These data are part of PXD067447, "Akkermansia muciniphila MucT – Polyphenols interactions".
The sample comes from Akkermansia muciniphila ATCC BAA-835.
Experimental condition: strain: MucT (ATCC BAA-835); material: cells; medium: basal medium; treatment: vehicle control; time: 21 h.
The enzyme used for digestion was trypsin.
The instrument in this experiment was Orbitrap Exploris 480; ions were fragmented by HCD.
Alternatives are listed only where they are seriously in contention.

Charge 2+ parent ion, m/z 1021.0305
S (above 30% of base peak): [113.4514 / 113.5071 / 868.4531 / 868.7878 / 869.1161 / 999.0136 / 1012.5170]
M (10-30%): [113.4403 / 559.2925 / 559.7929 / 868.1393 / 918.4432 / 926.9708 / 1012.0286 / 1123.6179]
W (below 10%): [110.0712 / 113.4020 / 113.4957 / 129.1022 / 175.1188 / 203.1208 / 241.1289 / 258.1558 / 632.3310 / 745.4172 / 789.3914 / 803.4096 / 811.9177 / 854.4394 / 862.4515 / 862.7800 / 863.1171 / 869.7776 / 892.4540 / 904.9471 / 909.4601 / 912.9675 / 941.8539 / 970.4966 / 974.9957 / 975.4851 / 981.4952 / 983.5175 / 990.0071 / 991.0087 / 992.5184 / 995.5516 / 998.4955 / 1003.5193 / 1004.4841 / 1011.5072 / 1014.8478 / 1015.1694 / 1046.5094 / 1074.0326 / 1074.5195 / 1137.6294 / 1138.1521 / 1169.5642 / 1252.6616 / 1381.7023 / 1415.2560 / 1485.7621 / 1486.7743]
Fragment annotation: 632.33 [y6], 745.42 [y7 +L], 995.55 [y9 +HL], 1123.62 [y11 +GA], 1252.66 [y12 +E], 1381.70 [y13 +E], 892.45 [y17 2+], 970.50 [y18 2+ +R], 258.16 [b2 +TR], 789.39 [b7], 918.44 [b8 +E], 1046.51 [b10 +GA], 811.92 [b15 2+], 862.45 [b16 2+ +T], 926.97 [b17 2+ +E], 983.52 [b18 2+ +I], 241.13 [b2-NH3], 803.41 [b15-NH3 2+], 975.00 [b18-NH3 2+], 1012.03 [precursor-H2O 2+], 1012.52 [precursor-NH3 2+], 110.07 [imm H]
Peptide matches:
1. TRSLAMEEGAHLLGRTEIG (99%)
Calculated mass: 2040.0422 Da
Explained intensity: 28%
Backbone bonds with an ion: 12 of 18
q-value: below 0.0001
Measured neutral mass: 2040.046 Da